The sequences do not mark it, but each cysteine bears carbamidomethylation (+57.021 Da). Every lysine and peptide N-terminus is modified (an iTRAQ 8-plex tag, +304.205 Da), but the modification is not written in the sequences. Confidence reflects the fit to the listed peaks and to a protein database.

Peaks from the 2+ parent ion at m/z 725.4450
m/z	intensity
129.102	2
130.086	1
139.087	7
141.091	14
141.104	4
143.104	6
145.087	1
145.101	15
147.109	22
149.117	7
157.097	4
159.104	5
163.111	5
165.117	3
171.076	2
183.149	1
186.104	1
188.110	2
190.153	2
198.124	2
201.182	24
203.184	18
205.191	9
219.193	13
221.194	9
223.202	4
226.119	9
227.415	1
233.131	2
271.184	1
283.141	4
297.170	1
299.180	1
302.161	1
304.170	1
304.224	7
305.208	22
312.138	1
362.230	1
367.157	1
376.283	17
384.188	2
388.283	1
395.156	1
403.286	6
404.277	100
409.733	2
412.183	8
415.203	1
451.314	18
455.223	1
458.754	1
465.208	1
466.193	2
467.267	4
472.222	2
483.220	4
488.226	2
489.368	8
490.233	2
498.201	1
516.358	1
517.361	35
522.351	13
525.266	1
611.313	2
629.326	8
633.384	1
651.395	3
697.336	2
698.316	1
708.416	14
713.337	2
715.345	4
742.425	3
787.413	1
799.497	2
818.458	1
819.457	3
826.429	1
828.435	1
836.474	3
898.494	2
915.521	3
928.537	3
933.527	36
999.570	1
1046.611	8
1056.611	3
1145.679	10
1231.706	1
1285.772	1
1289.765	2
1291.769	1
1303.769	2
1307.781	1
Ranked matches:
1. VLPQGEAK - 99%
PTMs: only the fixed ones; Elemental formula: C51[13C]14H112N16[15N]2O18; Precursor mass error: -4.0 ppm; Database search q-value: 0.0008; Taxon: Capra hircus; Neutral mass: 1448.875 Da
Identified fragments:
m/z 404.277: b1
m/z 933.527: y6
m/z 517.361: b2
m/z 305.208: intact tag
m/z 451.314: y1
m/z 376.283: a1
m/z 708.416: y4
m/z 522.351: y2
m/z 226.119: internal-PQ
m/z 412.183: internal-PQGE
m/z 1046.611: y7
m/z 489.368: a2
m/z 283.141: internal-PQG
m/z 467.267: y6 2+
m/z 483.220: internal-PQGEA
m/z 836.474: y5
m/z 928.537: b6
m/z 651.395: y3
m/z 915.521: y6-H2O
m/z 198.124: internal-PQ-CO
m/z 799.497: b5
m/z 409.733: y5-H2O 2+
m/z 633.384: y3-H2O
m/z 458.754: y6-NH3 2+
m/z 818.458: y5-H2O
m/z 999.570: b7

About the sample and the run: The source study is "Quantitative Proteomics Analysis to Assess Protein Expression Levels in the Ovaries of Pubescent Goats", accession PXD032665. Origin (species): Capra hircus. Conditions of this sample: strain: Anhui white goat; material: ovary; itraq mix: prepubertal and pubertal ovaries. The sample was digested using trypsin. The peptides were measured on Q Exactive HF.